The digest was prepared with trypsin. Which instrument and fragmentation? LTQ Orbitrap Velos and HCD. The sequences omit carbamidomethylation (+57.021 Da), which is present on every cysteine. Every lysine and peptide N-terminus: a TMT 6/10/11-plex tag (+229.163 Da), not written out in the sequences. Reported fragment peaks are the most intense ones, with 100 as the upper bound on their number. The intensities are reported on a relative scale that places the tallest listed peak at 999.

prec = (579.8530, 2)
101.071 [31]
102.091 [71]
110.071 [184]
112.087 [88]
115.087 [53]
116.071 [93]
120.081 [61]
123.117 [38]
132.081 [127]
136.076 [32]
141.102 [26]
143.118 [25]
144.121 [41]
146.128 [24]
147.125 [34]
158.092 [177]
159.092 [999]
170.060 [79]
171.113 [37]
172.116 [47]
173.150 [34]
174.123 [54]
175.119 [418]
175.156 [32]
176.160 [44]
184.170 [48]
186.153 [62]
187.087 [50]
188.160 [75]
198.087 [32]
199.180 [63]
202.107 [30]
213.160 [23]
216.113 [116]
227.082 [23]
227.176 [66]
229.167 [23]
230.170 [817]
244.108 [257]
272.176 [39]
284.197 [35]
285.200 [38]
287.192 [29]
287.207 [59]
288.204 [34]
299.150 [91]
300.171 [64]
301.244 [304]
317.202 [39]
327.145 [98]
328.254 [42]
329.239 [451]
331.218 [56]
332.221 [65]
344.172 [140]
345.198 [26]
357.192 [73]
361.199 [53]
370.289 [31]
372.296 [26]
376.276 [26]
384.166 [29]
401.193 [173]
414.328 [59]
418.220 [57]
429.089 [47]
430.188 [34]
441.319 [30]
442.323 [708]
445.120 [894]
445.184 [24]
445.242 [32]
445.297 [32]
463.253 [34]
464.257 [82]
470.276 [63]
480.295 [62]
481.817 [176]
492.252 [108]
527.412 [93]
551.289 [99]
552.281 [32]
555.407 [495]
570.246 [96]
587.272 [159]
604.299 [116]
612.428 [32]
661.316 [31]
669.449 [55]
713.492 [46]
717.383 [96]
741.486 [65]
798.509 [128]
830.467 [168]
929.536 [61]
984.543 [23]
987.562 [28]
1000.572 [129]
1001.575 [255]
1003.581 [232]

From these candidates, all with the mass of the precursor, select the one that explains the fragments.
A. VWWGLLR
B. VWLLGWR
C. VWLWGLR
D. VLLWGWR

Candidate D, VLLWGWR.

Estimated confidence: almost certain, 99%
Annotated peaks: 112.09 (R-NH3 immonium), 158.09 (y1-NH3), 159.09 (W immonium), 175.12 (y1), 199.18 (int(LL-CO)), 216.11 (int(WG-CO)), 227.18 (int(LL)), 230.17 (intact tag), 244.11 (int(WG)), 272.18 (int(LW-CO)), 300.17 (int(LW)), 301.24 (a1), 329.24 (b1), 344.17 (y2-NH3), 357.19 (int(LWG)), 361.20 (y2), 401.19 (y3-NH3), 414.33 (a2), 418.22 (y3), 430.19 (int(WGW)), 442.32 (b2), 470.28 (int(LLWG)), 527.41 (a3), 555.41 (b3), 587.27 (y4-NH3), 604.30 (y4), 713.49 (a4), 717.38 (y5), 741.49 (b4), 798.51 (b5), 830.47 (y6)